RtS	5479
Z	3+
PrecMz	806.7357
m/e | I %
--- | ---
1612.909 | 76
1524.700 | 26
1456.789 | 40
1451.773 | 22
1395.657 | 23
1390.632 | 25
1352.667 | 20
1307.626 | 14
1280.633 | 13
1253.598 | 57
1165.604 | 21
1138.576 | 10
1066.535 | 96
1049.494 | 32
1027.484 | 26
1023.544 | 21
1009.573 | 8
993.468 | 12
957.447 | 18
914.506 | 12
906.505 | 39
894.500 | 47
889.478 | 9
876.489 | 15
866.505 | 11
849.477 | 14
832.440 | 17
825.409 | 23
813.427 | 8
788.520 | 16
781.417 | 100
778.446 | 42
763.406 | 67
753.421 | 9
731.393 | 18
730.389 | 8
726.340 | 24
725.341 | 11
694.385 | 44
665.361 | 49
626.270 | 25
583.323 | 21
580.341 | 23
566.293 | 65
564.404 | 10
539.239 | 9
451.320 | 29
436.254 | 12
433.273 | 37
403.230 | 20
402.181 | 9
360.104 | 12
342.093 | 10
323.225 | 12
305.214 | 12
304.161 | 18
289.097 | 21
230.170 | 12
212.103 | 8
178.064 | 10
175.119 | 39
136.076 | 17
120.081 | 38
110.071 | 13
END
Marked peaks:
  175.119 y_1 +R
  304.161 y_2 +E
  403.230 y_3 +V
  566.293 y_4 +Y
  665.361 y_5 +V
  778.446 y_6 +L
  906.505 y_7 +Q
  1066.535 y_8 +C[Carbamidomethyl]
  1165.604 y_9 +V
  1280.633 y_10 +D
  1395.657 y_11 +D
  1524.700 y_12 +E
  993.468 y_16++
  433.273 b_1 +[TMTpro]-Q
  580.341 b_2 +F
  694.385 b_3 +N
  781.417 b_4 +S
  894.500 b_5 +I
  1023.544 b_6 +E
  1138.576 b_7 +D
  1253.598 b_8 +D
  1352.667 b_9 +V
  889.478 y_7-NH3
  763.406 b_4-H2O
  876.489 b_5-H2O
  753.421 a_4
  866.505 a_5
  289.097 int. C[Carbamidomethyl]Q
  342.093 int. EDD-H2O
  360.104 int. EDD
  402.181 int. C[Carbamidomethyl]QL
  120.081 immonium F
  136.076 immonium Y
  305.214 intact tag
Interpretation: [TMTpro]-QFNSIEDDVC[Carbamidomethyl]QLVYVER, 0.99
Mods: a TMTpro tag on the N-terminus and carbamidomethylation on C10; Molecular formula: C99[13C]7H165N25[15N]2O35S; Calculated mass: 2417.1858 Da; Mass error: -0.2 ppm; Explained intensity: 65%
Likely co-fragmented peptide: [TMTpro]-MFFTC[Carbamidomethyl]GPNEAMVVSGFC[Carbamidomethyl]R/3 at m/z 805.37, with y_4 539.239, b_2 583.323, y_5 626.270, y_6 725.341, b_3 730.389

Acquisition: In terms of species, the sample is from Rattus norvegicus. Experimental condition: material: hippocampus; time: young adult (8 weeks old at start); tmt mix: ethanol gavage and water gavage rats; fraction: 16. Protein cleavage by trypsin. The instrument used was Q Exactive HF.